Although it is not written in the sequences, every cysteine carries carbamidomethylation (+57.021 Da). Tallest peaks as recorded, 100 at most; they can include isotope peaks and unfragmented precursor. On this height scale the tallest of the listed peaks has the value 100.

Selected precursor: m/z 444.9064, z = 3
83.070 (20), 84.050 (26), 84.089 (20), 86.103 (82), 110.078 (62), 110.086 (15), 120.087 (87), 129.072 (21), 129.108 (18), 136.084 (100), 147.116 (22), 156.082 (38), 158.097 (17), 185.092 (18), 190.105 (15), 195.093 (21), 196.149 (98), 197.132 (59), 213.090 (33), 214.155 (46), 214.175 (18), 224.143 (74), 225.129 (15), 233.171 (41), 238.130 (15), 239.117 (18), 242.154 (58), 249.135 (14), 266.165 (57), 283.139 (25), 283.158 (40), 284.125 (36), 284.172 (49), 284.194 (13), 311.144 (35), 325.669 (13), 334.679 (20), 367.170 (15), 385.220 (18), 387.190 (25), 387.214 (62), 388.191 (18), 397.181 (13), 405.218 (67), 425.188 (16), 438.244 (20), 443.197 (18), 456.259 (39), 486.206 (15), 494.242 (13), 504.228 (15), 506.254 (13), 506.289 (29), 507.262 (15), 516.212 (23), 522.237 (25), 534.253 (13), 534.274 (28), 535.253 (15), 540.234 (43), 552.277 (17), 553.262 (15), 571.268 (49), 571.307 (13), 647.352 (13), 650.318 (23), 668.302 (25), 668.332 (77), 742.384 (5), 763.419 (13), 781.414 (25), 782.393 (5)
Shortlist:
- QIYFLPDATHK | secure, 99%
Molecular formula: C63H93N15O17
Precursor mass error: +7.5 ppm
Intensity explained: 41%
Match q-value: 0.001
Order not shown by the fragments: Q1-I2
Annotation: y1 = 147.12 | a2 = 214.16 | b2-H2O = 224.14 | b2-NH3 = 225.13 | b2 = 242.15 | y2-H2O = 266.17 | PDA internal = 284.13 | y2 = 284.17 | y6-H2O²⁺ = 325.67 | y6²⁺ = 334.68 | y3 = 385.22 | b3-H2O = 387.21 | b3 = 405.22 | y4-H2O = 438.24 | y4 = 456.26 | PDATH internal = 522.24 | b4-H2O = 534.27 | b4-NH3 = 535.25 | b4 = 552.28 | y5-H2O = 553.26 | y5 = 571.27 | b5-H2O = 647.35 | y6-H2O = 650.32 | y6 = 668.33 | y7-H2O = 763.42 | y7 = 781.41

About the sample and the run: Recorded for this sample: organism: Helicobacter pylori. Enzyme used for proteolysis: trypsin.